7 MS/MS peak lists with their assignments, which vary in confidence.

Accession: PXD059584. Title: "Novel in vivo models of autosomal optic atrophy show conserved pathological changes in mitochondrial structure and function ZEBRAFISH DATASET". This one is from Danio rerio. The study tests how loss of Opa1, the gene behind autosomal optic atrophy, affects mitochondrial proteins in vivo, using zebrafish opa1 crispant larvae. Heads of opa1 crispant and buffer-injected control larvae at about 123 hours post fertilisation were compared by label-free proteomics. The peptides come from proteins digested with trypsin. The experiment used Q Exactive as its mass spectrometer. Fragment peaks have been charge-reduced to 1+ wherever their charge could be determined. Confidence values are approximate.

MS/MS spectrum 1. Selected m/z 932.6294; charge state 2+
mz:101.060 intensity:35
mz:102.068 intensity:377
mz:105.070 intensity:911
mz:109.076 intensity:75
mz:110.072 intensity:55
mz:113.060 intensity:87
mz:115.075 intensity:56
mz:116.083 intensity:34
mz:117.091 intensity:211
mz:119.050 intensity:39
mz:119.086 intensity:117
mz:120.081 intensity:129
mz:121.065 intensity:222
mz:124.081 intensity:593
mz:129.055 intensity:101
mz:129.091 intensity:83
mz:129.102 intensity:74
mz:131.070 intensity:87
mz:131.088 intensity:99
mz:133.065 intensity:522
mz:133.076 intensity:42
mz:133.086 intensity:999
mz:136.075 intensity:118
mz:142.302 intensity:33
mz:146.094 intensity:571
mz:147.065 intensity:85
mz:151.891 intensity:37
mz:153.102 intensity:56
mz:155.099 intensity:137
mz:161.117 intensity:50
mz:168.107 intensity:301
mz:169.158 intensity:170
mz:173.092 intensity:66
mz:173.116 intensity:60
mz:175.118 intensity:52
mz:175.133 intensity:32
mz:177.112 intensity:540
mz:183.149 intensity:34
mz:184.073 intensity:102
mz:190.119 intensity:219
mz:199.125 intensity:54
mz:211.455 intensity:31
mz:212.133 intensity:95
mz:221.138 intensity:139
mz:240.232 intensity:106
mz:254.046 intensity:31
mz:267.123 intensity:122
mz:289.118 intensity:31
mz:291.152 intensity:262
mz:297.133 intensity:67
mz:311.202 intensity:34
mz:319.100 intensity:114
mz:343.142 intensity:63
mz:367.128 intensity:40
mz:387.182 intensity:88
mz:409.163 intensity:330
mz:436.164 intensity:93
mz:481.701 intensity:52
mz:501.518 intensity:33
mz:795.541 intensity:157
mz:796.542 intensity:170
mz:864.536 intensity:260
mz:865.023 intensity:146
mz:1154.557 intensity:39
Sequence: no peptide assigned
Measured neutral mass: 1863.244 Da

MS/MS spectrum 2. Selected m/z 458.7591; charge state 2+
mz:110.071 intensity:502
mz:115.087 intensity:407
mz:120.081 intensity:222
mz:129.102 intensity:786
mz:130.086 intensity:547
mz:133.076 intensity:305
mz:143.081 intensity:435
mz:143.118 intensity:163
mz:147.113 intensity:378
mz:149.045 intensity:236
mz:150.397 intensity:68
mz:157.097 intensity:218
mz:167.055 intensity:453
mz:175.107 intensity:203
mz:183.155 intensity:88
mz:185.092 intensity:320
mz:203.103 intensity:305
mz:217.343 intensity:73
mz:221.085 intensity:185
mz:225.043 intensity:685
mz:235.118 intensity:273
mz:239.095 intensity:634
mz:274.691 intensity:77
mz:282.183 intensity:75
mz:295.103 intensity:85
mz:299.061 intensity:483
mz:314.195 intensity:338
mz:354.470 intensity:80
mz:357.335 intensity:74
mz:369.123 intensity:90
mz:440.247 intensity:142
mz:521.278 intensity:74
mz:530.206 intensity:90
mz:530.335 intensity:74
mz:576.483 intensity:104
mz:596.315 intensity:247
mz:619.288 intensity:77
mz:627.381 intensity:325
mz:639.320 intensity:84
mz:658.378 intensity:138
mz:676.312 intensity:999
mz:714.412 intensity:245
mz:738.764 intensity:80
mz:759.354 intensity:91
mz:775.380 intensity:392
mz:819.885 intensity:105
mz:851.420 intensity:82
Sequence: TTSPALAQK
Est. probability: 75%
Measured neutral mass: 915.504 Da
Matched peaks:
mz:110.071 intensity:502 id:unknown
mz:115.087 intensity:407 id:unknown
mz:120.081 intensity:222 id:unknown
mz:129.102 intensity:786 id:y1-18
mz:130.086 intensity:547 id:y1-17
mz:133.076 intensity:305 id:unknown
mz:143.081 intensity:435 id:unknown
mz:143.118 intensity:163 id:unknown
mz:147.113 intensity:378 id:y1
mz:149.045 intensity:236 id:unknown
mz:150.397 intensity:68 id:unknown
mz:157.097 intensity:218 id:unknown
mz:167.055 intensity:453 id:unknown
mz:175.107 intensity:203 id:a2
mz:183.155 intensity:88 id:unknown
mz:185.092 intensity:320 id:b2-18
mz:203.103 intensity:305 id:b2
mz:217.343 intensity:73 id:unknown
mz:221.085 intensity:185 id:unknown
mz:225.043 intensity:685 id:unknown
mz:235.118 intensity:273 id:unknown
mz:239.095 intensity:634 id:unknown
mz:274.691 intensity:77 id:unknown
mz:282.183 intensity:75 id:int. PAL
mz:295.103 intensity:85 id:unknown
mz:299.061 intensity:483 id:unknown
mz:314.195 intensity:338 id:y6^2+
mz:354.470 intensity:80 id:unknown
mz:357.335 intensity:74 id:unknown
mz:369.123 intensity:90 id:unknown
mz:440.247 intensity:142 id:unknown
mz:521.278 intensity:74 id:unknown
mz:530.206 intensity:90 id:unknown
mz:530.335 intensity:74 id:y5
mz:576.483 intensity:104 id:unknown
mz:596.315 intensity:247 id:unknown
mz:619.288 intensity:77 id:unknown
mz:627.381 intensity:325 id:y6
mz:639.320 intensity:84 id:unknown
mz:658.378 intensity:138 id:unknown
mz:676.312 intensity:999 id:unknown
mz:714.412 intensity:245 id:y7
mz:738.764 intensity:80 id:unknown
mz:759.354 intensity:91 id:unknown
mz:775.380 intensity:392 id:unknown
mz:819.885 intensity:105 id:unknown
mz:851.420 intensity:82 id:unknown

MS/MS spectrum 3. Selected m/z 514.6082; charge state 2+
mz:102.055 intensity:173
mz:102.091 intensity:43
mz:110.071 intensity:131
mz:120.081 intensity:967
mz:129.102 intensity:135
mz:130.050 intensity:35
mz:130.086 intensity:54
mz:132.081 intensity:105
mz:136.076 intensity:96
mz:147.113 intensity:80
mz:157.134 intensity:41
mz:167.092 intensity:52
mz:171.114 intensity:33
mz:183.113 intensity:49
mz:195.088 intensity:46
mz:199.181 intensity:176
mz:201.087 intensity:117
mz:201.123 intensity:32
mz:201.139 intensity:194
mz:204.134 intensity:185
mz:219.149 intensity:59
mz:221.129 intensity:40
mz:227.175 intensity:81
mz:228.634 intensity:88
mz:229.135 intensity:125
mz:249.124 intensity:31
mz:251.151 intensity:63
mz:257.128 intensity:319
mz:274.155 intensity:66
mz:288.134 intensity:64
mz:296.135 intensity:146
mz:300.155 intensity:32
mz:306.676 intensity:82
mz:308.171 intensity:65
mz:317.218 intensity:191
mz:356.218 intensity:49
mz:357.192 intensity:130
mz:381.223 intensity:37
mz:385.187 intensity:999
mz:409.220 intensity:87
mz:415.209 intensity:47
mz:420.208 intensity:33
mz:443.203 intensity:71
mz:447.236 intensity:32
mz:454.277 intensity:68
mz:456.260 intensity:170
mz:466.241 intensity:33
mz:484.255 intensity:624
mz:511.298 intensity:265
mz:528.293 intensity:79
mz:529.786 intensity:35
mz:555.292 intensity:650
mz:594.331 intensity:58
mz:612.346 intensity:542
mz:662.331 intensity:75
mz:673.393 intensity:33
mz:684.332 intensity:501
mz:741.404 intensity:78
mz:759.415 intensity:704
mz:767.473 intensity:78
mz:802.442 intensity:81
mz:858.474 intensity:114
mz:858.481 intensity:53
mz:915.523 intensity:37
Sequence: no confident match
Measured neutral mass: 1027.202 Da

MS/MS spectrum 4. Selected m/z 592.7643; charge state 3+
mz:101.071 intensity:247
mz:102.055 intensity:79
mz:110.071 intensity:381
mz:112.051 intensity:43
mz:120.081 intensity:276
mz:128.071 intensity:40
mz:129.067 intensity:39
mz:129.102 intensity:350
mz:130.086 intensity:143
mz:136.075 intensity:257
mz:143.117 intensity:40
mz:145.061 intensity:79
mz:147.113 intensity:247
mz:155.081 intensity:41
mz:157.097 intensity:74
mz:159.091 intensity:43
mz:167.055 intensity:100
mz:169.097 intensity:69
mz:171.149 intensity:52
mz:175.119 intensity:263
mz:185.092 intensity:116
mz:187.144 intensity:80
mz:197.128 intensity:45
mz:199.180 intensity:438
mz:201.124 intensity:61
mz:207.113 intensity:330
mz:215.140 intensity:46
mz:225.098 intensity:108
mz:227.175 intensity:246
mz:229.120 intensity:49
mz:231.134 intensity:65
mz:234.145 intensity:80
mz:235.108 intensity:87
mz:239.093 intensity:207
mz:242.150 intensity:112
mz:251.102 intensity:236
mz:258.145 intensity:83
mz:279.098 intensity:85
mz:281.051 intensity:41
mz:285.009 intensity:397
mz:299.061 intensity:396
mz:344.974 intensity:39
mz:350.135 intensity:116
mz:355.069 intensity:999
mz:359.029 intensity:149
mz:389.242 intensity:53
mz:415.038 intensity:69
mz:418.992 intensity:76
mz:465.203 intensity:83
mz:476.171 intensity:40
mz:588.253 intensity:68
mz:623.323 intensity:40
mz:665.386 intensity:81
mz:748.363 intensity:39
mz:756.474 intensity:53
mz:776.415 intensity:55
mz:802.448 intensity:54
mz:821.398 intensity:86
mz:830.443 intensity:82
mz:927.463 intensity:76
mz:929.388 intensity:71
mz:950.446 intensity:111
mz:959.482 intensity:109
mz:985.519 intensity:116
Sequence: unassigned
Measured neutral mass: 1775.271 Da

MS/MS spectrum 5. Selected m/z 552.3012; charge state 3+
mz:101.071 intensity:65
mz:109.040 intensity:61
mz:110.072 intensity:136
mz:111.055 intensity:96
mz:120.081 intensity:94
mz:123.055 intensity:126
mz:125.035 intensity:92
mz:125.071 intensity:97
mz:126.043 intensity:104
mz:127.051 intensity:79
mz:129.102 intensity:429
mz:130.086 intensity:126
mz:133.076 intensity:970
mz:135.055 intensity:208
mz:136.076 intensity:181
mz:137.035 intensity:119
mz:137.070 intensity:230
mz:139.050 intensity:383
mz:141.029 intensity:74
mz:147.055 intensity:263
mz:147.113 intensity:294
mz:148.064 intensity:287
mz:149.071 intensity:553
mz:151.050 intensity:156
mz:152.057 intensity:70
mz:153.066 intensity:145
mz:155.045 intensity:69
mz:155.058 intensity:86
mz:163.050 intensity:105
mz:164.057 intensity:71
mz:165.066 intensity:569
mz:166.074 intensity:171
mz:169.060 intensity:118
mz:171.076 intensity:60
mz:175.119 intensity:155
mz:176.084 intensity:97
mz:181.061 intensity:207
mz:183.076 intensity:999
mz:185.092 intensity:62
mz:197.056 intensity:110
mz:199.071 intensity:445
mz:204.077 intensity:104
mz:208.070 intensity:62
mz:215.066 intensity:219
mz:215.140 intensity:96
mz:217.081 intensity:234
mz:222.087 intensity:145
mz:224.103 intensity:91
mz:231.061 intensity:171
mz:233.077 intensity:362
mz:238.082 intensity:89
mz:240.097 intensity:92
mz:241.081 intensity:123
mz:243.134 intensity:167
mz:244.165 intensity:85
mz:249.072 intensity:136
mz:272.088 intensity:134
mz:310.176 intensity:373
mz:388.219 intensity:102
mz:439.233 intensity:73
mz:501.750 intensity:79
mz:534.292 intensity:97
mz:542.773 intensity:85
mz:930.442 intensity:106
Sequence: not identified
Measured neutral mass: 1653.882 Da

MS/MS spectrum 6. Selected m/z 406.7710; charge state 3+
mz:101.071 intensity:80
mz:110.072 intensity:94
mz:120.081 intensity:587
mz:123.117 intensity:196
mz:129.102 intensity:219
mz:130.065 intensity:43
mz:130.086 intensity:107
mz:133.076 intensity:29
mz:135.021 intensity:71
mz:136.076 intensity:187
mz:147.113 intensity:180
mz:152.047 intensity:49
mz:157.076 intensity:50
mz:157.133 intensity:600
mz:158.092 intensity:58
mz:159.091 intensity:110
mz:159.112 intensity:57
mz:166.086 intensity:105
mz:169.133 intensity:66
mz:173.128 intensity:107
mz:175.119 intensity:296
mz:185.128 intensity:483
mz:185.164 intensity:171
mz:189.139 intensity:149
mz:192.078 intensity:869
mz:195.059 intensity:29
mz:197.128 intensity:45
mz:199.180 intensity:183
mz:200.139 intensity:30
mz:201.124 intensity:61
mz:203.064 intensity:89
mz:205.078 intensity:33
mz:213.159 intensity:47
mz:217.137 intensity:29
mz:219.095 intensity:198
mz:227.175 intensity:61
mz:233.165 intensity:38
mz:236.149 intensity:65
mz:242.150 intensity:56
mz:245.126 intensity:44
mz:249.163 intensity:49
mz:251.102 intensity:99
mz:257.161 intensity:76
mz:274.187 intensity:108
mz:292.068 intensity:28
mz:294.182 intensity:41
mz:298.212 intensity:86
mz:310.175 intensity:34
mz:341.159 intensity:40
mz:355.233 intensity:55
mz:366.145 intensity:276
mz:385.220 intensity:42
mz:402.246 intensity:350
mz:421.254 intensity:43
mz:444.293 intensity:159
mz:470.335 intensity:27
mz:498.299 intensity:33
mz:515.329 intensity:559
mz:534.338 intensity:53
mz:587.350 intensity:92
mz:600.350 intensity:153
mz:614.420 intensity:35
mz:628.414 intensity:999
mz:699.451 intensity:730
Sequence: unassigned
Measured neutral mass: 1217.291 Da

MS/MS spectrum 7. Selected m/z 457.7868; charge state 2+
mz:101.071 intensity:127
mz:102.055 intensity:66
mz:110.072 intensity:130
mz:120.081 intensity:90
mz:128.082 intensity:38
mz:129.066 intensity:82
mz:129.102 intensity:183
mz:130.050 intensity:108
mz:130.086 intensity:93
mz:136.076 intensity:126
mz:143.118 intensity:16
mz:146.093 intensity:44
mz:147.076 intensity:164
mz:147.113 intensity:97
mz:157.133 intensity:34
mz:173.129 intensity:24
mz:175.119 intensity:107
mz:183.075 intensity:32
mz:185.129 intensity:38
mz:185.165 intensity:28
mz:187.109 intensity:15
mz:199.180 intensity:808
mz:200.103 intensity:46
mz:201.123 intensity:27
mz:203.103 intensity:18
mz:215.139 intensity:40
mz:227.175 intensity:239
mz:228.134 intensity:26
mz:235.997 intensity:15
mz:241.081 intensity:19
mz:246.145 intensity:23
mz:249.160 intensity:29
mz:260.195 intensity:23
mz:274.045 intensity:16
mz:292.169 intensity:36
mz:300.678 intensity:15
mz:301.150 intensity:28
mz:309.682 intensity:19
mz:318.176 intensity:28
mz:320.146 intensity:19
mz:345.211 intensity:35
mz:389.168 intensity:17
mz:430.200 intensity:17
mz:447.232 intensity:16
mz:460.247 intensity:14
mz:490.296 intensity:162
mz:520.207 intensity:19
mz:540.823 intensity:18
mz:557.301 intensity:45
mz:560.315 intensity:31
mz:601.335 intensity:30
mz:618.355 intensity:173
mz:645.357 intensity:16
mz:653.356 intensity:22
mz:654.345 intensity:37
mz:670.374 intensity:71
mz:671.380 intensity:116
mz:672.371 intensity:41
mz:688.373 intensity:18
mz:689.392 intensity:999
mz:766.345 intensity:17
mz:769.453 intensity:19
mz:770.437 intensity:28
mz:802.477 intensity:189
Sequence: unidentified
Measured neutral mass: 913.559 Da